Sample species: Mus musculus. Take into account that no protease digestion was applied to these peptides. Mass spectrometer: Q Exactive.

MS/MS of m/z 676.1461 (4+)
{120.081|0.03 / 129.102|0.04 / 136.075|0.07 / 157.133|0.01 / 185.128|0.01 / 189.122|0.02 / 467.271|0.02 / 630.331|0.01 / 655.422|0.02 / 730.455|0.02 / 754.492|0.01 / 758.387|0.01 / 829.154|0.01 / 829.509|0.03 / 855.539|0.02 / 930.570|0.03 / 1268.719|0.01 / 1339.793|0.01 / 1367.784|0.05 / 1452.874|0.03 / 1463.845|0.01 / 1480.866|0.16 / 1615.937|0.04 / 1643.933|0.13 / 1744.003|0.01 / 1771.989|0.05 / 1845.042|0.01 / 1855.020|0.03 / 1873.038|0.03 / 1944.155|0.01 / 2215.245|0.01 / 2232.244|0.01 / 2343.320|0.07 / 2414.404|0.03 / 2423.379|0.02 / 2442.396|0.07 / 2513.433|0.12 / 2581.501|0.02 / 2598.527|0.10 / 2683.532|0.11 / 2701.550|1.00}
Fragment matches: 189.122 -> y2 +LG, 730.455 -> y7, 930.570 -> y9 +TV, 1944.155 -> y18, 467.271 -> b4, 630.331 -> b5 +Y, 758.387 -> b6 +Q, 1268.719 -> b11, 1367.784 -> b12 +V, 1480.866 -> b13 +L, 1643.933 -> b14 +Y, 1771.989 -> b15 +Q, 1873.038 -> b16 +T, 2215.245 -> b19 +VSR, 2343.320 -> b20 +K, 2442.396 -> b21 +V, 2513.433 -> b22 +A, 120.081 -> b2-17^2, 1463.845 -> b13-17, 1855.020 -> b16-18, 1339.793 -> a12, 1452.874 -> a13, 1615.937 -> a14, 1744.003 -> a15, 1845.042 -> a16, 2414.404 -> a21, 2701.550 -> p, 136.075 -> imm. Y
Match: RVPNYQALLRGVLYQTVSRKVALG (0.99)
PTMs: none
Monoisotopic mass: 2700.5551 Da
Mass error: +0.1 ppm
Backbone bonds with an ion: 14 of 23
Protein match: Collagen alpha-1(VI) chain (Col6a1, Q04857)
Location: 1002-1025
Species: Mus musculus
Neutral mass: 2700.555 Da